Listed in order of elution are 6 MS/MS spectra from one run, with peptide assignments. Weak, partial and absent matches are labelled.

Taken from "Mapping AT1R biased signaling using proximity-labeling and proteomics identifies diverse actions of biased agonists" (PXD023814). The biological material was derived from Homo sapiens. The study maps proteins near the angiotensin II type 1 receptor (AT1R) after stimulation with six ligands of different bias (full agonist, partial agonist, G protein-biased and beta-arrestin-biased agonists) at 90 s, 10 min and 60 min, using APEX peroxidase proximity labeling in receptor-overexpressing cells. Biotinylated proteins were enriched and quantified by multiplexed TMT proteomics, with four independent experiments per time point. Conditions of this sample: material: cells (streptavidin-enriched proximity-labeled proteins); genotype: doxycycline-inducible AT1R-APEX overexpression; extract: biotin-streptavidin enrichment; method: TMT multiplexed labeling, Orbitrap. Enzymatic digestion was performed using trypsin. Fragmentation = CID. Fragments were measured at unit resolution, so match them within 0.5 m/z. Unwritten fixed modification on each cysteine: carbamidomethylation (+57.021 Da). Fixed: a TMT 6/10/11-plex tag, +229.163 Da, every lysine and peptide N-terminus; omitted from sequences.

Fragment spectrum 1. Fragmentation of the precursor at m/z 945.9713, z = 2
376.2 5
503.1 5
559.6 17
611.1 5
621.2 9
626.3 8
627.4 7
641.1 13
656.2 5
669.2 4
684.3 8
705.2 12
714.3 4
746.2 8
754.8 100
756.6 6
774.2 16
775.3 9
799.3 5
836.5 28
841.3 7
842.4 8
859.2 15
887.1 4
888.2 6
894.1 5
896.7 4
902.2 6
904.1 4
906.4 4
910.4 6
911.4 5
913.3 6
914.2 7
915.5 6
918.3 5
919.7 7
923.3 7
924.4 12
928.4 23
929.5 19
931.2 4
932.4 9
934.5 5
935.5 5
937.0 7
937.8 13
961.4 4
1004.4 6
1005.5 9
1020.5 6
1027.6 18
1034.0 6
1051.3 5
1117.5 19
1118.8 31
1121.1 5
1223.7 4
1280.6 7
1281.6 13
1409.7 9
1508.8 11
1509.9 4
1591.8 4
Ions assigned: y5 611.1, y6 +Y 774.2, b4 626.3, b6 +SQ 841.3, b7 +Y 1004.4, b8 +I 1117.5, b9 +Y 1280.6, precursor-H2O^2 937.0, precursor-NH3^2 937.8, y6 iso1 775.3
ID: APEVSQYIYQVYDS
Probability correct: 80%

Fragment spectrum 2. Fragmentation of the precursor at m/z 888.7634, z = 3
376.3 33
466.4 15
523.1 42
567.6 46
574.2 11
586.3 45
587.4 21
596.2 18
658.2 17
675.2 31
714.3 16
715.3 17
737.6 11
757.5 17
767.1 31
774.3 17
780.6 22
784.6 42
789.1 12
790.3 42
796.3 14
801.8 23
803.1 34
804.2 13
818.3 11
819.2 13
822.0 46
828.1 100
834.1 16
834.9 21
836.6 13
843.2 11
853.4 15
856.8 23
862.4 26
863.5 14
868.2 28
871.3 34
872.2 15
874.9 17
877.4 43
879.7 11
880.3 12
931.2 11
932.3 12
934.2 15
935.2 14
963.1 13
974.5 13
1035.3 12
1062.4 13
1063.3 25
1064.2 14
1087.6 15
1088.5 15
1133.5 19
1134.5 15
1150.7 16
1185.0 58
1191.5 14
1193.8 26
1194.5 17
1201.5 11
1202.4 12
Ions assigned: y8 853.4, y10 +PH 1087.6, y11 +N 1201.5, y16^2 801.8, b5 658.2, b6 +G 715.3, b7 +F 862.4, b9 +SI 1062.4, b10 +A 1133.5, b13^2 +GGT 675.2, b18^2 963.1, b23^2 1193.8, b15-H2O^2 780.6, b7 iso1 863.5, b10 iso1 1134.5
ID: GNSGLGFSIAGGTDNPHIGDDSSIF
Probability correct: 90%
Explained intensity: 19%

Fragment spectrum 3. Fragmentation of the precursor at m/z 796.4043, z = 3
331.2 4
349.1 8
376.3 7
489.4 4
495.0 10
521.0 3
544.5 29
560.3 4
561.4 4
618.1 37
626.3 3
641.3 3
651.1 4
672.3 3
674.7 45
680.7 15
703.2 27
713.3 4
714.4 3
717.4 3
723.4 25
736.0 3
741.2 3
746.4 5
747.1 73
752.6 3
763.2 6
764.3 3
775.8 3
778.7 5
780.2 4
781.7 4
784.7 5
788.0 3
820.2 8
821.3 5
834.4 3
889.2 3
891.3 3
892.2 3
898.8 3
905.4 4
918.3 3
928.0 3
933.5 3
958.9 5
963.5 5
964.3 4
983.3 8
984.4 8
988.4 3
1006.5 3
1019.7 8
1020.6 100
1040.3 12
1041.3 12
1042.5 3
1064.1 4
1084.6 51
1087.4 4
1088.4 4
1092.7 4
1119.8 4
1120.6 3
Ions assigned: y3 +QAM 349.1, y9 983.3, y10 +G 1040.3, b6 889.2, b7 +V 988.4, b7^2 495.0, b8 +V 1087.4, b8^2 544.5, b10^2 +FI 674.7, b11^2 +G 703.2, b15^2 928.0, b16^2 +A 963.5
ID: CLAAEDVVFIGPDTHAIQAM
Probability correct: 90%
Explained intensity: 24%

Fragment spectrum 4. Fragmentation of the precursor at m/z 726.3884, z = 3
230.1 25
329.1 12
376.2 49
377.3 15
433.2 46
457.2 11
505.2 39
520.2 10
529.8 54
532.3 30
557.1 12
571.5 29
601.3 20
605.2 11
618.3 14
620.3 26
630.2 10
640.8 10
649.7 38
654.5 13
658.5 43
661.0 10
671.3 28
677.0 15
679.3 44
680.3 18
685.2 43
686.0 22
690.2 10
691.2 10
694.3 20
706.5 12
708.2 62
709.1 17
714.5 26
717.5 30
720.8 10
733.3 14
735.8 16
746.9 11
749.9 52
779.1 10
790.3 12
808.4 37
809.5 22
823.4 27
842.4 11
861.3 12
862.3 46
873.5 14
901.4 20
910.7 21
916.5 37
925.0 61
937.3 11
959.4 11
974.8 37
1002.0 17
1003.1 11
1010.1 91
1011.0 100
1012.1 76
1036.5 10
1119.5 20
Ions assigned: y1 +K 376.2, y2 +G 433.2, y3 +V 532.3, y4 +F 679.3, y5 +E 808.4, y6 +E 937.3, y7 +V 1036.5, y9^2 +QE[Cation:Na] 658.5, y13^2 925.0, b1 +V 329.1, b2 +Q 457.2, b3 +Y 620.3, b4 +L 733.3, b5 +E 862.3, b7^2 +QE[Cation:Na] 571.5, b9^2 +VE 685.2, b10^2 +E 749.9, b11^2 +F 823.4, b13^2 +VG 901.4, y1 iso1 377.3, y4 iso1 680.3, y5 iso1 809.5
ID: VQYLEQEVEEFVGK plus a sodium ion in place of a proton (+21.982 Da), site not determined
Probability correct: 90%

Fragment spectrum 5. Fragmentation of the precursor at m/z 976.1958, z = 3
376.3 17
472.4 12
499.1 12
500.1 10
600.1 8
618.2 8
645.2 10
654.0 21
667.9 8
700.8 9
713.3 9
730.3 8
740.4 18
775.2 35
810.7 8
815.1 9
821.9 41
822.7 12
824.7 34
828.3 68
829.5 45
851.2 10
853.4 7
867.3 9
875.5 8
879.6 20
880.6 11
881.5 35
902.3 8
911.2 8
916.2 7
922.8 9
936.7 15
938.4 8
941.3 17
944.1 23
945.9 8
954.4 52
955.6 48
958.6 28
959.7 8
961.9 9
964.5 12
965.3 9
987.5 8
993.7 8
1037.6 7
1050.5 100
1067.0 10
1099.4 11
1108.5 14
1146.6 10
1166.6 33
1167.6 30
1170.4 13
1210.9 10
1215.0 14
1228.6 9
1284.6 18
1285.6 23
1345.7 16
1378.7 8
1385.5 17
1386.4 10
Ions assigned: y4 499.1, y7 +GAL 740.4, y8 +L 853.4, y9 +T 954.4, y11 +PD 1166.6, y13 +VL 1378.7, y15^2 +LE[Cation:Na] 821.9, y16^2 +D 879.6, y17^2 +N 936.7, y19^2 +GG 993.7, y20^2 +L 1050.5, b2 +LE 472.4, b3 +Q 600.1, b4 +L 713.3, b5 +D 828.3, b6 +L 941.3, b10 1284.6, b12^2 +LE[Cation:Na] 775.2, b13^2 +V 824.7, b21^2 1215.0, b5 iso1 829.5, y11 iso1 1167.6
ID: LEQLDLGGNDLEVLPDTLGALPNLR plus a sodium ion in place of a proton (+21.982 Da), site not determined
Probability correct: 90%

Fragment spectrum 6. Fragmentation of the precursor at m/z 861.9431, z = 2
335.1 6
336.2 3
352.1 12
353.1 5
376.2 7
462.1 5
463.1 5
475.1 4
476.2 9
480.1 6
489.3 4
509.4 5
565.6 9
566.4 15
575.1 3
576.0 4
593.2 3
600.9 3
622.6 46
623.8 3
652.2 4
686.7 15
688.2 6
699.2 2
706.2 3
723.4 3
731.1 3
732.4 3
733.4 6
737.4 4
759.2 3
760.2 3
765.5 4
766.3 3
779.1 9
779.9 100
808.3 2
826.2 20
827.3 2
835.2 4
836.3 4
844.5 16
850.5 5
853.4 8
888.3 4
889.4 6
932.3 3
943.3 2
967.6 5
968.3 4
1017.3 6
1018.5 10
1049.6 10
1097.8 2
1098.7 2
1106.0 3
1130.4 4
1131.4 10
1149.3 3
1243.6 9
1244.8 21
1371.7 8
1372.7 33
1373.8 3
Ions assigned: y2 +WF 352.1, y3 +Q 480.1, y4 +L 593.2, y5 +L 706.2, b3 +DTE 575.1, b5 +LA 759.2, b6 +E 888.3, b9 +ELL 1243.6, b10 +Q 1371.7, y3-H2O 462.1, y8-NH3 1018.5
ID: DTELAEELLQWF
Probability correct: 90%
Explained intensity: 12%